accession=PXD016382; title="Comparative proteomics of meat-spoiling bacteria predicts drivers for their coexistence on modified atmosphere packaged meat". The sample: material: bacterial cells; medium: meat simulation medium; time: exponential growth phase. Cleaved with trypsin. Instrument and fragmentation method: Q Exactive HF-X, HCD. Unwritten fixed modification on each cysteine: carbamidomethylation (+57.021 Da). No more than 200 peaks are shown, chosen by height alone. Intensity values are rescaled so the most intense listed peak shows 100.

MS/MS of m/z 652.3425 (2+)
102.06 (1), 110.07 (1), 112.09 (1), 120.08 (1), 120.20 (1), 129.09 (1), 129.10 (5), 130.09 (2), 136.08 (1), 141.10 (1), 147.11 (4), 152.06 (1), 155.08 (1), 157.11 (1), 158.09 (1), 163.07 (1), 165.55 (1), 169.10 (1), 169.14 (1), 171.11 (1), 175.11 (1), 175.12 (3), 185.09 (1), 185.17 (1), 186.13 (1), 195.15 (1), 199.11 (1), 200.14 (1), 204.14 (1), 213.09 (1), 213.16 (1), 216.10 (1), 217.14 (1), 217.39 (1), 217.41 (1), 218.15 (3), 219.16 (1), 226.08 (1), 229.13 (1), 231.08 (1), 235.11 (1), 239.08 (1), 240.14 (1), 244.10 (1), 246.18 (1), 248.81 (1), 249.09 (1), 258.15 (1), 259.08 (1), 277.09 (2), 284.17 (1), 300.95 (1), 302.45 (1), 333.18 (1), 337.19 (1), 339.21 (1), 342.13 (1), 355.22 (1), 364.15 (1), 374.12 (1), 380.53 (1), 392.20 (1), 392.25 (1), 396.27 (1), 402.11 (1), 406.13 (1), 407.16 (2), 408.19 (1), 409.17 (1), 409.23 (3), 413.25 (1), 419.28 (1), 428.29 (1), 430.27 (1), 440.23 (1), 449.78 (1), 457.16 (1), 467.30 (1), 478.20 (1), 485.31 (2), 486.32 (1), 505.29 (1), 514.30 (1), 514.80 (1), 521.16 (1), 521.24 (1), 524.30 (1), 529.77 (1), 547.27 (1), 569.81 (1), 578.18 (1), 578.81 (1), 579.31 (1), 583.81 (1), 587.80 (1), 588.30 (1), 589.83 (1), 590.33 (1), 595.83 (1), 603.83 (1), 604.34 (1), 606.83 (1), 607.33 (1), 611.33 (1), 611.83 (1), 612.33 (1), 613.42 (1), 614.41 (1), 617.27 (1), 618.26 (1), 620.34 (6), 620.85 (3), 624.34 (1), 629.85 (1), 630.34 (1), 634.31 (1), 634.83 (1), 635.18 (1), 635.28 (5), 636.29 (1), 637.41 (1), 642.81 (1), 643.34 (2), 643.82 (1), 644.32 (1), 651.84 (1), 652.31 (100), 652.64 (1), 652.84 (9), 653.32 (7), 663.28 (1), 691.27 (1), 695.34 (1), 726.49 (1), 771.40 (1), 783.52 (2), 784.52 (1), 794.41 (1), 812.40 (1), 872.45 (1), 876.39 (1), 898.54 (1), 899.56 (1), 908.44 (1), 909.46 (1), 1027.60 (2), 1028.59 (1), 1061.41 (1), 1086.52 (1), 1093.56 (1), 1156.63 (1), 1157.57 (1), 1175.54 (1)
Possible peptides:
- M[+15.9949]EEDGLKGPIAK (99%)
Chemical formula: C55H94N14O20S; Monoisotopic mass: 1302.6490 Da; Mass error: +16.5 ppm; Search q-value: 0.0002; Source protein: Aspartate--tRNA ligase (aspS, A0AAW8RAH5); Protein positions: 360-371; Order taken from the database: P9-I10
Interpreted peaks: y1 147.11 | y2 218.15 | y4 428.29 | y5 485.31 | y6 613.42 | y7 726.49 | y8 783.52 | y9 898.54 | y9^2+ 449.78 | y10 1027.60 | y10^2+ 514.30 | y11 1156.63 | y11^2+ 578.81 | b2 277.09 | b3 406.13 | b4 521.16 | b5 578.18 | b6 691.27 | b8 876.39 | b10 1086.52 | b11 1157.57 | y1-H2O 129.10 | y1-NH3 130.09 | y2-H2O 200.14 | y10-H2O^2+ 505.29 | y11-H2O^2+ 569.81 | b2-CH4SO 213.09 | b2-H2O 259.08 | b3-CH4SO 342.13 | b4-CH4SO 457.16 | b11-CH4SO 1093.56 | a2 249.09 | a6 663.28 | precursor-CH4SO^2+ 620.34 | precursor-H2O^2+ 643.34 | precursor-NH3^2+ 643.82 | int GPIA 339.21 | int LKGP 396.27 | immonium E 102.06 | y2 13C 219.16 | y5 13C 486.32 | y11^2+ 13C 579.31 | precursor-CH4SO^2+ 13C 620.85 | y8 13C 784.52 | y10 13C 1028.59